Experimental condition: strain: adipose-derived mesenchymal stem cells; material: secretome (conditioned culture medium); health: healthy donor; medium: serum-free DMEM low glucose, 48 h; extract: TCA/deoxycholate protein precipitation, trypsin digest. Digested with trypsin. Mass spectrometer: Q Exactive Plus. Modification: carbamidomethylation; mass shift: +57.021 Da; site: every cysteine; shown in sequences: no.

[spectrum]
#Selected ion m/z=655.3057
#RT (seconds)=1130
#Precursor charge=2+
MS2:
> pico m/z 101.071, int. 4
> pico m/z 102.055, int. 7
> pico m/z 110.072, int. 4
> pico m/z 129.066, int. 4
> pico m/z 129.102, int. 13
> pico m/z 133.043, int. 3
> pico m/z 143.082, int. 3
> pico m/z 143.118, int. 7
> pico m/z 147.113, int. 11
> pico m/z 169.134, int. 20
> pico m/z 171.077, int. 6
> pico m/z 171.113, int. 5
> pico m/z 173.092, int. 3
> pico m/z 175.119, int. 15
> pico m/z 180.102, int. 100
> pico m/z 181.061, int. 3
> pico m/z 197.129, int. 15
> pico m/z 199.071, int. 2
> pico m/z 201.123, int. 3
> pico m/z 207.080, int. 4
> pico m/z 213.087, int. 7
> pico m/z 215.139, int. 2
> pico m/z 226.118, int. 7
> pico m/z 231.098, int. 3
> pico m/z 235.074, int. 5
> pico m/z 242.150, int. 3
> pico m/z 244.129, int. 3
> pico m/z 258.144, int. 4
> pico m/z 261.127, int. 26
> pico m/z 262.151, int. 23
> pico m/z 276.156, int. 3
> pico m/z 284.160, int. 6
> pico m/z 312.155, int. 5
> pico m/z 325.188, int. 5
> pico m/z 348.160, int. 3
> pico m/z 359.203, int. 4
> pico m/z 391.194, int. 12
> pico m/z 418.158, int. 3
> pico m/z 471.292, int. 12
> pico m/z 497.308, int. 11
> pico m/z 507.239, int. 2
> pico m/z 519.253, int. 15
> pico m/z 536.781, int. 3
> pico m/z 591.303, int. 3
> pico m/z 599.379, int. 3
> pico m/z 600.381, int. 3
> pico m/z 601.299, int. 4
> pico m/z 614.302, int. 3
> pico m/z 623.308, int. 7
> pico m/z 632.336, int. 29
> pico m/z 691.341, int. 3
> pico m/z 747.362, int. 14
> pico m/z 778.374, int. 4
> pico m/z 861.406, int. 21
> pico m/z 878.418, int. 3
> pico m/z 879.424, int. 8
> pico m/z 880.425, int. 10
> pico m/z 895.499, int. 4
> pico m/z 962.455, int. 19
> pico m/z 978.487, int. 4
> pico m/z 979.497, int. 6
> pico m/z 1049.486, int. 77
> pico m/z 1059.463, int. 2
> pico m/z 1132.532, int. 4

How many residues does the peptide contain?
11 residues in total.

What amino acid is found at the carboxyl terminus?
R (arginine).

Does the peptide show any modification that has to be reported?
Yes. Modification(s): oxidation on M2.

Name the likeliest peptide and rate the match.
* LM(+15.99)STNDLQESR, secure

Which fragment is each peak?
m/z 101.07: imm(Q)
m/z 102.06: imm(E)
m/z 175.12: y1
m/z 197.13: b2-CH4SO
m/z 207.08: int(M(+15.99)S-CO)
m/z 235.07: int(M(+15.99)S)
m/z 242.15: int(LQ)
m/z 261.13: b2
m/z 262.15: y2
m/z 284.16: b3-CH4SO
m/z 348.16: b3
m/z 391.19: y3
m/z 418.16: int(STND)
m/z 519.25: y4
m/z 623.31: p-CH4SO 2+
m/z 632.34: y5
m/z 747.36: y6
m/z 861.41: y7
m/z 962.46: y8
m/z 1049.49: y9